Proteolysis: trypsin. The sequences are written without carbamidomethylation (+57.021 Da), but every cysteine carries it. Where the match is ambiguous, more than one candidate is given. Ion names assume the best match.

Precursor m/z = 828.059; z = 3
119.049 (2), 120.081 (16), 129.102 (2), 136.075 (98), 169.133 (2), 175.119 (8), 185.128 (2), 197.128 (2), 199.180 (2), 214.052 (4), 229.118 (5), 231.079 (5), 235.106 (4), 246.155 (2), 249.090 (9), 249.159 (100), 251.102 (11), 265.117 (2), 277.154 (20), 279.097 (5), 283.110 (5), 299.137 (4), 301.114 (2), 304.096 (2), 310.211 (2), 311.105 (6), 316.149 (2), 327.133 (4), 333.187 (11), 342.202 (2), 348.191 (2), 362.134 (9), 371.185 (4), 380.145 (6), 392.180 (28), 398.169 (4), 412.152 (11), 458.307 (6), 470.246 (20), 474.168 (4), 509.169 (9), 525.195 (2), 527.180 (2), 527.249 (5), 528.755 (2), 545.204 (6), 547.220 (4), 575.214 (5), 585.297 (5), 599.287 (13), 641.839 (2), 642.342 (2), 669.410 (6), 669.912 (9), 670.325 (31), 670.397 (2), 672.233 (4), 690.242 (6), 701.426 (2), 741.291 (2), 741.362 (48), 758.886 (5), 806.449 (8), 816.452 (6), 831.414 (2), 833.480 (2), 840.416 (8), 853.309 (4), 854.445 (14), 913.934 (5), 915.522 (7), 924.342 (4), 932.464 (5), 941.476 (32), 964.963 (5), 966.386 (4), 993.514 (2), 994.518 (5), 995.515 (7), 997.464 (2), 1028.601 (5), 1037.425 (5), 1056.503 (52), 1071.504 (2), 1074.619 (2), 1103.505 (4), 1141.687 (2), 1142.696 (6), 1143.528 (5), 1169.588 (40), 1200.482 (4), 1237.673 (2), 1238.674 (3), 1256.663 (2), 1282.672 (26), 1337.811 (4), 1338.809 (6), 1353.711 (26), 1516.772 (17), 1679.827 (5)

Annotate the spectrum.
175.119 y1 +R | 246.155 y2 +A | 333.187 y3 +S | 470.246 y4 +H | 599.287 y5 +E | 670.325 y6 +A | 741.362 y7 +A | 371.185 y7++ | 854.445 y8 +L | 941.476 y9 +S | 1056.503 y10 +D | 528.755 y10++ | 1169.588 y11 +L | 585.297 y11++ | 1282.672 y12 +L | 641.839 y12++ | 1353.711 y13 +A | 1516.772 y14 +Y | 758.886 y14++ | 1679.827 y15 +Y | 840.416 y15++ | 913.934 y16++ +M[Oxidation] | 1103.505 y19++ +DYT | 277.154 b2 +YI | 392.180 b3 +D | 966.386 b7 | 1200.482 b9 +YA | 831.414 y15-H2O++ | 1071.504 y19-CH4SO++ | 249.159 a2 | 185.128 int(AL) | 229.118 int(ID) | 231.079 int(TM[Oxidation]-H2O) | 235.106 int(YA) | 249.090 int(TM[Oxidation]) | 251.102 int(DY-CO) | 265.117 int(YT) | 279.097 int(DY) | 283.110 int(M[Oxidation]Y-CO) | 299.137 int(YY-CO) | 311.105 int(M[Oxidation]Y) | 316.149 int(LDS) | 327.133 int(YY) | 342.202 int(LLD) | 348.191 int(YAL) | 362.134 int(DYT-H2O) | 380.145 int(DYT) | 398.169 int(YYA) | 412.152 int(YTM[Oxidation]) | 474.168 int(M[Oxidation]YY) | 527.180 int(DYTM[Oxidation]) | 545.204 int(M[Oxidation]YYA) | 575.214 int(YTM[Oxidation]Y) | 136.075 immonium Y | 642.342 y12++ 13C

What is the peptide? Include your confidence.
YIDYTM[Oxidation]YYALLDSLAAEHSAR
Confidence: 0.99

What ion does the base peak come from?
The m/z 249.159 peak is a2, meaning the first 2 residues (YI), charge 1+, minus CO.